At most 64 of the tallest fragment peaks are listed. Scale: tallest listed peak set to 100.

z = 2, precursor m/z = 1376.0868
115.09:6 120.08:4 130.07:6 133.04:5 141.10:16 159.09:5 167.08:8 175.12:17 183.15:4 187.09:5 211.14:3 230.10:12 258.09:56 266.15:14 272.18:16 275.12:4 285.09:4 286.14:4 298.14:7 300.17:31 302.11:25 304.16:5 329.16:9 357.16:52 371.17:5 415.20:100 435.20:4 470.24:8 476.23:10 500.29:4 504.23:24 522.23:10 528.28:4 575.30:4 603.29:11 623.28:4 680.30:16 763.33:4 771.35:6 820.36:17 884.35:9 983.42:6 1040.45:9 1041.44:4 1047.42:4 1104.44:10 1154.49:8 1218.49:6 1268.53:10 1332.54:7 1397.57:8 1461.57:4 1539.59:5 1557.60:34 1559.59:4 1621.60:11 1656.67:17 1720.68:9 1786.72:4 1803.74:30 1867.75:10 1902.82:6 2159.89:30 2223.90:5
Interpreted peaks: y1 (175.12), y2 (304.16), y3 (435.20), y4 (522.23), y5 (623.28), y6 (680.30), y8 (884.35), y9 (1047.42), y10 (1104.44), y11 (1218.49), y12 (1332.54), y13 (1461.57), y14 (1621.60), y15 (1720.68), y16 (1867.75), y19 (2223.90), b2 (300.17), b3 (415.20), b4 (528.28), y4-18 (504.23), y8-64 (820.36), y10-64 (1040.45), y11-64 (1154.49), y12-64 (1268.53), y13-64 (1397.57), y14-64 (1557.60), y15-64 (1656.67), y16-64 (1803.74), y17-64 (1902.82), y19-64 (2159.89), a2 (272.18), a4 (500.29), int PC[Carbamidomethyl]V (357.16), int LPC[Carbamidomethyl] (371.17), int LPC[Carbamidomethyl]V (470.24), int PC[Carbamidomethyl]VFV (603.29), Imm-F (120.08), Imm-C(cam) (133.04), Imm-W (159.09)
Suggested sequence: LWDLPC[Carbamidomethyl]VFVC[Carbamidomethyl]ENNGYGM[Oxidation]GTSMER
Estimated probability: 0.99
Mods: carbamidomethylation on C6, carbamidomethylation on C10 and oxidation on M17
Molecular formula: C117H175N31O38S4
Cleavages seen: 18 of 22
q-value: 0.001
Protein match: Pyruvate dehydrogenase E1 component subunit alpha (LOC118271154, A0A9R0D773)
Residues: 217-239
Taxon: Spodoptera frugiperda
Neutral mass: 2750.159 Da

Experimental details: Species in the dataset: Spodoptera frugiperda and Trichoplusia ni. Sample details: strain: Sf21; material: cells; extract: tryptic peptides, high pH reversed-phase prefractionated; method: MaxQuant Andromeda peak list, HCD FTMS. Digestion protease: trypsin. The peak lists were processed by MaxQuant, which moves fragments of known charge to their 1+ m/z.